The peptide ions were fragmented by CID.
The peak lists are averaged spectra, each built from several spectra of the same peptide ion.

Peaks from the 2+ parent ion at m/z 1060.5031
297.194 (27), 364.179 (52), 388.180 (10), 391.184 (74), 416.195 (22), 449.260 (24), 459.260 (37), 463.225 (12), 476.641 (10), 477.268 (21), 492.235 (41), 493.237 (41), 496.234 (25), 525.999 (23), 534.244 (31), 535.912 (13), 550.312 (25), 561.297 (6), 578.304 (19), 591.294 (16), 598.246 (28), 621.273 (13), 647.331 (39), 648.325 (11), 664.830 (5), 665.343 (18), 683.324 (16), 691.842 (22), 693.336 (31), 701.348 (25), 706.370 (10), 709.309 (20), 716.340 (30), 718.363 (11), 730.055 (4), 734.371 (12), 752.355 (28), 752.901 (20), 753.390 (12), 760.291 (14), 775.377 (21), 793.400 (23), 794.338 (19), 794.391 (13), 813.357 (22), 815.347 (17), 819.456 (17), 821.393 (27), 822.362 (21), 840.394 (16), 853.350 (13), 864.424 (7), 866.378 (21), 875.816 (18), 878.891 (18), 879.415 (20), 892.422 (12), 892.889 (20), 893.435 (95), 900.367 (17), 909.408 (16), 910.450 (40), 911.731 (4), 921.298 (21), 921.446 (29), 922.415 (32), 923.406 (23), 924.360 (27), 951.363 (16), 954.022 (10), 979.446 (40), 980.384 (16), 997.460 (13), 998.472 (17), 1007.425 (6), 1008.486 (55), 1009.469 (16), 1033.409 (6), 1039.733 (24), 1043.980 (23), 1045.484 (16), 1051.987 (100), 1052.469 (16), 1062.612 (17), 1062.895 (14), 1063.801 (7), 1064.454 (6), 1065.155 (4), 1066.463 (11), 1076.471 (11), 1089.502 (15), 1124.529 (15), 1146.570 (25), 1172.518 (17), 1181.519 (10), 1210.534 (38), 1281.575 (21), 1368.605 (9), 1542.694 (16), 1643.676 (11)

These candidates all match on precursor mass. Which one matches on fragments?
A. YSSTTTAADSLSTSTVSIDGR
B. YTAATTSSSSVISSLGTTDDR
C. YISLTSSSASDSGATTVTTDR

C, which is YISLTSSSASDSGATTVTTDR.

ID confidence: confident, 99%
Annotation:
ion	m/z
y3	391.184
y4	492.235
y5	591.294
y7	793.400
y8	864.424
y9	921.446
y10	1008.486
y12	1210.534
y13	1281.575
y14	1368.605
y16	1542.694
y17	1643.676
y17(2+)	822.362
y18(2+)	878.891
y19(2+)	922.415
b3	364.179
b4	477.268
b5	578.304
b6	665.343
b7	752.355
b9	910.450
b10	997.460
y7-H2O	775.377
y10-NH3(2+)	496.234
y17-H2O(2+)	813.357
b4-H2O	459.260
b6-H2O	647.331
b7-H2O	734.371
b8-H2O	821.393
b9-H2O	892.422
b10-H2O	979.446
b12-H2O	1181.519
a5	550.312
precursor-NH3(2+)	1051.987
b6-H2O isotope	648.325
y7 isotope	794.391